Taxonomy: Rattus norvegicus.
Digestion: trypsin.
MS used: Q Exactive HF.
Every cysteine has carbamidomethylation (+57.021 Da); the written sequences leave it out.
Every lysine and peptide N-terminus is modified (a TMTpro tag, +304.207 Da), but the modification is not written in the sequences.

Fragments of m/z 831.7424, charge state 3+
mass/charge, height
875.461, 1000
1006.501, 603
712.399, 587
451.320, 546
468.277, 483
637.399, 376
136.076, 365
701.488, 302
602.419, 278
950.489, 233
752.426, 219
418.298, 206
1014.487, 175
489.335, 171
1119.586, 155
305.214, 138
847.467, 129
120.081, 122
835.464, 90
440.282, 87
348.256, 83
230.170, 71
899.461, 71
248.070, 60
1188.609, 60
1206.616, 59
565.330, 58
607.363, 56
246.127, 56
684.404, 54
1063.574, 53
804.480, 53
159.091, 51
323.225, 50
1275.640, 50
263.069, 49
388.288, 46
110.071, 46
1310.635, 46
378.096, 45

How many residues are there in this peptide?
14 amino acid residues.

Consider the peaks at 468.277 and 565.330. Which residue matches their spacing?
A difference of 97.053 is observed; it matches proline (P), residue mass 97.053.

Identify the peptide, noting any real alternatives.
YPFYMLSCIDM[Oxidation]DWK - secure, 99%

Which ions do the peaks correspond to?
imm. F at 120.081; imm. Y at 136.076; imm. W at 159.091; int. SC at 248.070; int. DM[Oxidation] at 263.069; cleaved tag at 305.214; int. DM[Oxidation]D at 378.096; a1 at 440.282; y1 at 451.320; b1 at 468.277; b2 at 565.330; y2 at 637.399; a3 at 684.404; b3 at 712.399; y3 at 752.426; y4-CH4SO at 835.464; a4 at 847.467; b4 at 875.461; y4 at 899.461; y5-CH4SO at 950.489; b5 at 1006.501; y5 at 1014.487; y6-CH4SO at 1063.574; b6 at 1119.586; b7-H2O at 1188.609; b7 at 1206.616; y8-CH4SO at 1310.635

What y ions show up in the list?
y1, y2, y3, y4 and y5.